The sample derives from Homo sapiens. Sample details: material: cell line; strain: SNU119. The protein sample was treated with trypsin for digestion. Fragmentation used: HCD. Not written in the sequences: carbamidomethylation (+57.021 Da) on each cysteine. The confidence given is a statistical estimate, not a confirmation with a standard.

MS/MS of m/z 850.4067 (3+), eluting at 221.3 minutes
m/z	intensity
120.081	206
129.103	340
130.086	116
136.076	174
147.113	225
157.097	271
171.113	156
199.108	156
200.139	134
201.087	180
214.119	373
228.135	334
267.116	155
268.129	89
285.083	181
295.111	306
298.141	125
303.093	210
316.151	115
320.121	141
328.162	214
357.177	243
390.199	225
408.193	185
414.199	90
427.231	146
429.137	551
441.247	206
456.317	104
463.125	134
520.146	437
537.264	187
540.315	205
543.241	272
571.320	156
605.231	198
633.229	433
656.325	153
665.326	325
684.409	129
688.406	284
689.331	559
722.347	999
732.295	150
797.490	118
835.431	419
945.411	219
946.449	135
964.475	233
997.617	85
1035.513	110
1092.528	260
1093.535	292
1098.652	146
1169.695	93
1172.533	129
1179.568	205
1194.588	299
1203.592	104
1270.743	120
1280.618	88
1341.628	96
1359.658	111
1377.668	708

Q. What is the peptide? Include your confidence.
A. [+43.0058]-GSDCGIVNVNIPTSGAEIGGAFGGEK [confident]

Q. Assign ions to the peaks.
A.
| m/z | ion |
|---|---|
| 147.113 | y1 |
| 390.199 | y4 |
| 537.264 | y5 |
| 665.326 | y7 |
| 722.347 | y8 |
| 835.431 | y9 |
| 964.475 | y10 |
| 1035.513 | y11 |
| 1092.528 | y12 |
| 1179.568 | y13 |
| 1280.618 | y14 |
| 1377.668 | y15 |
| 689.331 | y15²⁺ |
| 303.093 | b3 |
| 463.125 | b4 |
| 520.146 | b5 |
| 633.229 | b6 |
| 732.295 | b7 |
| 945.411 | b9 |
| 1172.533 | b11 |
| 129.103 | y1-H2O |
| 130.086 | y1-NH3 |
| 316.151 | y3-NH3 |
| 1359.658 | y15-H2O |
| 285.083 | b3-H2O |
| 605.231 | a6 |
| 171.113 | int GI |
| 199.108 | int PT |
| 200.139 | int NI-CO |
| 201.087 | int AE |
| 214.119 | int VN |
| 228.135 | int NI |
| 328.162 | int NVN |
| 357.177 | int EIGG |
| 414.199 | int PTSGA |
| 427.231 | int VNVN |
| 441.247 | int NVNI |
| 543.241 | int PTSGAE |
| 120.081 | Imm-F |
| 1093.535 | y12+i |

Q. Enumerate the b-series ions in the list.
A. b3, b4, b5, b6, b7, b9 and b11.